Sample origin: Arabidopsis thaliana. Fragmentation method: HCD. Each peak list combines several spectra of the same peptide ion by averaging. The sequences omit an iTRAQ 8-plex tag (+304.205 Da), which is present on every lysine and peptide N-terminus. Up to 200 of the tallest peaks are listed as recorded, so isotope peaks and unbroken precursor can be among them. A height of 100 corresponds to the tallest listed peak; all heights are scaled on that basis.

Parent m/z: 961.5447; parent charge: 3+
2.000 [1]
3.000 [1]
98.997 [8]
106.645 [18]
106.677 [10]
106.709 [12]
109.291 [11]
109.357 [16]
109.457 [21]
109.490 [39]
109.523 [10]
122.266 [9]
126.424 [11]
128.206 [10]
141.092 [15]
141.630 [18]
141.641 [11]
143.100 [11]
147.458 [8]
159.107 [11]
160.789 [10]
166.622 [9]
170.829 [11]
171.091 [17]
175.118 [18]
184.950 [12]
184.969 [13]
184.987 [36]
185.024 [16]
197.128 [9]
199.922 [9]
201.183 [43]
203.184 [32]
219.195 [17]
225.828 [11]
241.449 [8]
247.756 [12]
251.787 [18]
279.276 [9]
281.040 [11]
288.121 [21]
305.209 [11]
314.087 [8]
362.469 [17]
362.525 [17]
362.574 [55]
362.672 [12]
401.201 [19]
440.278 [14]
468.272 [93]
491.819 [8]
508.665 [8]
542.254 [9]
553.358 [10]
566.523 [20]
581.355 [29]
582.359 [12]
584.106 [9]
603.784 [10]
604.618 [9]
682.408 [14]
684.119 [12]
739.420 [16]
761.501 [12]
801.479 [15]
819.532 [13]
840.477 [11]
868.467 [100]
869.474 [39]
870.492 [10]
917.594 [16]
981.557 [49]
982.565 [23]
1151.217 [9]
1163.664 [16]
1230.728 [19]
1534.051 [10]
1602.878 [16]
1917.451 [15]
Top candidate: YLTGEIISVGSEVGQQVGPGKR
Chance of being right: 99%
Molecular formula: C113[13C]14H212N34[15N]2O39 | Explained intensity: 42% | Cleavages seen: 11 of 21 | Organism: Arabidopsis thaliana
Labelled peaks: 175.12 y_1, 288.12 internal TGE, 305.21 whole tag, 401.20 internal LTGE, 440.28 a_1, 468.27 b_1, 553.36 a_2, 581.36 b_2, 582.36 b_2 M+1, 682.41 b_3, 739.42 b_4, 761.50 y_4, 801.48 y_5-NH3, 840.48 a_5, 868.47 b_5, 869.47 b_5 M+1, 870.49 b_5 M+2, 917.59 y_6, 981.56 b_6, 982.57 b_6 M+1, 1163.66 b_8-H2O, 1230.73 y_9, 1602.88 y_13